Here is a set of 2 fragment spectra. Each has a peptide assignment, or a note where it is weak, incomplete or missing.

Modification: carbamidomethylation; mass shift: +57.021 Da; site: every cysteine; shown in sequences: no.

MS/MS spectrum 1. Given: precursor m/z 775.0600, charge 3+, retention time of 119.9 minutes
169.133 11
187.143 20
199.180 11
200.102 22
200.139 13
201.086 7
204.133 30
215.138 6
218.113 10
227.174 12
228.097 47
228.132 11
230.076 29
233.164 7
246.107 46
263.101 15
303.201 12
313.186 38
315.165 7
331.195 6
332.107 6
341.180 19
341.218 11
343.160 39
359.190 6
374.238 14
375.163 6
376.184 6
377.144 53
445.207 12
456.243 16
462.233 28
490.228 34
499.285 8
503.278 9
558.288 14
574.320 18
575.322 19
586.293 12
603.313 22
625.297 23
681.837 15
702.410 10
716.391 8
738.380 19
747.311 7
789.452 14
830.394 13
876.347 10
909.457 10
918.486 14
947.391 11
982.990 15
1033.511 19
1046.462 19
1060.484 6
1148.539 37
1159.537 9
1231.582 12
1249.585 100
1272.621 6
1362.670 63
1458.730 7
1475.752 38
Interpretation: SGTIFDNILITDDESKAEAVGK
Assignment confidence: medium
Labelled peaks: 187.143 -> int TI-CO, 199.180 -> int IL-CO, 200.139 -> int KA, 201.086 -> int AE, 204.133 -> y_2, 215.138 -> int TI, 218.113 -> a_3, 227.174 -> int IL, 228.097 -> b_3-H2O, 228.132 -> int NI, 230.076 -> int DN, 246.107 -> b_3, 263.101 -> int FD, 303.201 -> y_3, 331.195 -> a_4, 332.107 -> int TDD, 341.180 -> b_4-H2O, 341.218 -> int NIL, 343.160 -> int DNI, 359.190 -> b_4, 374.238 -> y_4, 376.184 -> int IFD, 377.144 -> int FDN, 456.243 -> int DNIL, 490.228 -> int IFDN, 503.278 -> y_5, 574.320 -> y_6, 625.297 -> y_12^2, 681.837 -> y_13^2, 702.410 -> y_7, 738.380 -> y_14^2, 830.394 -> b_8-H2O, 909.457 -> y_17^2, 918.486 -> y_9, 982.990 -> y_18^2, 1033.511 -> y_10, 1148.539 -> y_11, 1231.582 -> y_12-H2O, 1249.585 -> y_12, 1362.670 -> y_13, 1458.730 -> y_14-NH3, 1475.752 -> y_14

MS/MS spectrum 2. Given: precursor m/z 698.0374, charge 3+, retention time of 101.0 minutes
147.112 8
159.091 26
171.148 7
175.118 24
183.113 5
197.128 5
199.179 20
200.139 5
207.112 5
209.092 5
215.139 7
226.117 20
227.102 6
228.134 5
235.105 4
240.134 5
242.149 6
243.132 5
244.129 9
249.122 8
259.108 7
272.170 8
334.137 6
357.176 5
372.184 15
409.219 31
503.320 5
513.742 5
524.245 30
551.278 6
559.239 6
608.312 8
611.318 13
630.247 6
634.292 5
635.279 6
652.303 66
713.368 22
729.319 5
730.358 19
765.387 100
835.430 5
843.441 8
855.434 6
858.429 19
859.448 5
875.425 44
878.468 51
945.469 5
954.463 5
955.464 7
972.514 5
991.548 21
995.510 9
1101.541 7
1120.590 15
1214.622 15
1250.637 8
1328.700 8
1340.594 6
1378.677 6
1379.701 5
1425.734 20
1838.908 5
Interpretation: N[Deamidated]KQLTKEEELLLQDFSR
Assignment confidence: low
Labelled peaks: 175.118 -> y_1, 197.128 -> int LT-H2O, 207.112 -> int FS-CO, 215.139 -> int LT, 226.117 -> b_2-H2O, 227.102 -> b_2-NH3, 235.105 -> int FS, 242.149 -> int QL, 243.132 -> int EL, 244.129 -> b_2, 357.176 -> int LQD, 372.184 -> b_3, 409.219 -> y_3, 524.245 -> y_4, 551.278 -> b_9^2, 634.292 -> y_5-H2O, 635.279 -> y_5-NH3, 652.303 -> y_5, 765.387 -> y_6, 843.441 -> b_7, 878.468 -> y_7, 955.464 -> b_8-NH3, 991.548 -> y_8, 1101.541 -> b_9, 1120.590 -> y_9, 1214.622 -> b_10, 1378.677 -> y_11

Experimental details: Sample species: Mytilus edulis. The sample: material: digestive gland mitochondria; extract: phosphoprotein enrichment; treatment: normoxic control. Digested with trypsin. MS instrument: Q Exactive.